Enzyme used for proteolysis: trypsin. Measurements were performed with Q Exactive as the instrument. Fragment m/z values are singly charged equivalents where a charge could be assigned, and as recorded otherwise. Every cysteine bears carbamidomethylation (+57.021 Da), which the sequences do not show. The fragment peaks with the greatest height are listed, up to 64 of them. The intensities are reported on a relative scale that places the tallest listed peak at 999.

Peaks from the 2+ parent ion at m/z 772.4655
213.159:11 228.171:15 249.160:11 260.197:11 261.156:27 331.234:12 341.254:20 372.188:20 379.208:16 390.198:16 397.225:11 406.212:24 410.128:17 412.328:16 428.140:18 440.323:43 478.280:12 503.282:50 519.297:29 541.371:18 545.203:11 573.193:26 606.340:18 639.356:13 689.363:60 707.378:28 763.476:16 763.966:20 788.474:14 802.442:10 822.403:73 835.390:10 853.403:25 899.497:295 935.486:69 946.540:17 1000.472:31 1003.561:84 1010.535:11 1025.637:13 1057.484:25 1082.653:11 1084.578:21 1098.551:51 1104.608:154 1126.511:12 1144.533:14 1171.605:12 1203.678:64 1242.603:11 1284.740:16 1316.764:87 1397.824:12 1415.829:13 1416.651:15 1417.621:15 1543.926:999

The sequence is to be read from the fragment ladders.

The precursor at m/z 772.4655 with charge 2+ has a neutral mass of 1542.916 Da.

y ions in order from the C-terminus, measured from water plus a proton (19.018):
y2 260.197: +241.179 = possibly K + L/I
y3 331.234: +71.037 = A
y5 519.297: +188.063 = possibly G + M, or S + T
y 788.474: +269.177 = possibly L/I + R
y 946.540: +158.066 = possibly A + S, or G + T
y 1003.561: +57.021 = G
y 1104.608: +101.047 = T
y 1203.678: +99.070 = V
y 1316.764: +113.086 = L/I
y 1415.829: +99.065 = V
Last y -> MH+ (whole peptide): 128.09 = K

b ladder, read from the N-terminal end, beginning with a proton (1.007):
b2 228.171: +227.164 = possibly K + V
b3 341.254: +113.083 = L/I
b4 440.323: +99.069 = V
b5 541.371: +101.048 = T
b 1025.637: +484.266 = a gap of unknown composition
b 1082.653: +57.016 = G
b 1284.740: +202.087 = possibly A + M, or T + T
b 1397.824: +113.084 = L/I
Beyond the last b ion, up to the whole peptide (MH+, less water): 128.09 = K

b 1082.653 plus y 331.234 differs from the neutral mass plus two protons by 131.04 = M

What the steps support is KVLVTG<gap 158.066><gap 269.177>GMALK; they leave the rest open. Mass does not tell L from I, so L stands for either.

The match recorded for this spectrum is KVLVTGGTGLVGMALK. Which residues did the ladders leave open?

The gap of 158.066 is GT, calculated 158.069.
The gap of 269.177 is GLV, calculated 269.174.
The peptide's calculated mass is 1542.917 Da.

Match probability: 99%
Annotated peaks: b_2 = 228.171, y_2 = 260.197, y_3 = 331.234, b_3 = 341.254, a_4 = 412.328, b_4 = 440.323, y_5 = 519.297, b_5 = 541.371, y_8 = 788.474, y_10 = 946.540, y_11 = 1003.561, b_11 = 1025.637, b_12 = 1082.653, y_12 = 1104.608, y_13 = 1203.678, b_14 = 1284.740, y_14 = 1316.764, b_15 = 1397.824, y_15 = 1415.829, parent = 1543.926